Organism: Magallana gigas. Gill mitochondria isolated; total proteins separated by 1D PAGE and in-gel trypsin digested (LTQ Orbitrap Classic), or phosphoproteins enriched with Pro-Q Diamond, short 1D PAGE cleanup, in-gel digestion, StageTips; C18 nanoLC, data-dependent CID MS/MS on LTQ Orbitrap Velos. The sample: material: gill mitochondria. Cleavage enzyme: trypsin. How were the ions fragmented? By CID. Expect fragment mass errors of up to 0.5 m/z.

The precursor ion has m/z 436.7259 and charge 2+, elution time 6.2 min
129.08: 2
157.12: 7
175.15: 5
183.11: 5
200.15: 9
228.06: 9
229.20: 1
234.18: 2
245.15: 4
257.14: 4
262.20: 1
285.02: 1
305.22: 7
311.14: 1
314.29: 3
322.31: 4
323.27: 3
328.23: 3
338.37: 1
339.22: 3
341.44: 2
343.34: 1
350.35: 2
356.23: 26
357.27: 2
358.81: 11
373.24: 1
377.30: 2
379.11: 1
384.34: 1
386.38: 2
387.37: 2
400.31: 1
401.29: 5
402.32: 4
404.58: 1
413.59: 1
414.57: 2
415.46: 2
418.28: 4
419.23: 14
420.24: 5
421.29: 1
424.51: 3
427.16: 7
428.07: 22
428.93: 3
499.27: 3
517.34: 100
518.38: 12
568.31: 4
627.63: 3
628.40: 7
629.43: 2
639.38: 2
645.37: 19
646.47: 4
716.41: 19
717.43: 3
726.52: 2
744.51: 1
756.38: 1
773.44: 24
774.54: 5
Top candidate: VGAQPDASK
Assignment confidence: fairly high, 90%
Modifications: none; Calculated mass: 871.4399 Da; Intensity explained: 73%; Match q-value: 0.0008; Order taken from the database: P5-D6
Fragment ions: 157.12: b_2; 200.15: a_3; 228.06: b_3; 234.18: y_2; 305.22: y_3; 328.23: a_4; 339.22: b_4-NH3; 356.23: b_4; 357.27: b_4 M+1; 358.81: y_7 2+; 428.07: parent-H2O 2+; 499.27: y_5-H2O; 517.34: y_5; 518.38: y_5 M+1; 568.31: b_6; 628.40: y_6-NH3; 629.43: y_6-NH3 M+1; 645.37: y_6; 646.47: y_6 M+1; 716.41: y_7; 717.43: y_7 M+1; 726.52: b_8; 773.44: y_8; 774.54: y_8 M+1